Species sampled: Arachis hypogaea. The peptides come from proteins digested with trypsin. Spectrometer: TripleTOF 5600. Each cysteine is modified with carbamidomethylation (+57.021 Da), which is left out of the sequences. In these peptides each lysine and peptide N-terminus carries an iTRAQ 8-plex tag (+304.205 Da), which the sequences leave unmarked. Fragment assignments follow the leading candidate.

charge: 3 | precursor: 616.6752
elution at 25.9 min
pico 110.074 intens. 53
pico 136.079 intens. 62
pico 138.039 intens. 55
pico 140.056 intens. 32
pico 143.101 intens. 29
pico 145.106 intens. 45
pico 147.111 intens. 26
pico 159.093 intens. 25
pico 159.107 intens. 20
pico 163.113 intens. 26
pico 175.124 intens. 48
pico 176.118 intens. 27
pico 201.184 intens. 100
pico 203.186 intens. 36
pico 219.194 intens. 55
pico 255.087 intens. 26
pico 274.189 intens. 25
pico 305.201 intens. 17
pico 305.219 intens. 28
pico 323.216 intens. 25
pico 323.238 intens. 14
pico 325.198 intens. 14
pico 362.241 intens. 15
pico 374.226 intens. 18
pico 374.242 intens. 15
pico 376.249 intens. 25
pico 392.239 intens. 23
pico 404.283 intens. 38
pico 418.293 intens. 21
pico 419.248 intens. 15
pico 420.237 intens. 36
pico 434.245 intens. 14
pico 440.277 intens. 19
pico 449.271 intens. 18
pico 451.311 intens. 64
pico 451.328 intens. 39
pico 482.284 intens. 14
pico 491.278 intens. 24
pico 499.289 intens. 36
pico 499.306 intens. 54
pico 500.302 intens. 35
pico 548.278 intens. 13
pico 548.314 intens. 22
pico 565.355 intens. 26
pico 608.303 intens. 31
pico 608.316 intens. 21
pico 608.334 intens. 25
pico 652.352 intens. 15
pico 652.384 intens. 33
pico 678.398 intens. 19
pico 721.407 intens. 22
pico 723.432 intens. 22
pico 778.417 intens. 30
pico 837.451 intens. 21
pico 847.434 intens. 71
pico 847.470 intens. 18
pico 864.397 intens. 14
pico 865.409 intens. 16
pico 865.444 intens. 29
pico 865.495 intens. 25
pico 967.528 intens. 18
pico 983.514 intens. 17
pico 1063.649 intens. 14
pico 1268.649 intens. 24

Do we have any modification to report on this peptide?
No modification to report.

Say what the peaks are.
ion	m/z
y1 +K	451.311
y2 +N	565.355
y3 +S	652.384
y4 +A	723.432
b1 +S	392.239
b3 +TD	608.316
b4 +L	721.407
b5 +G	778.417
b6 +S	865.444
b6-H2O	847.434
a6	837.451

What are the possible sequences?
STDLGSIFASNK
Confidence: 0.99
Other possibilities: -

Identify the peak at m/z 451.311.
The m/z 451.311 peak is y1, meaning the last residue (K), charge 1+.

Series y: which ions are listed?
y1, y2, y3 and y4.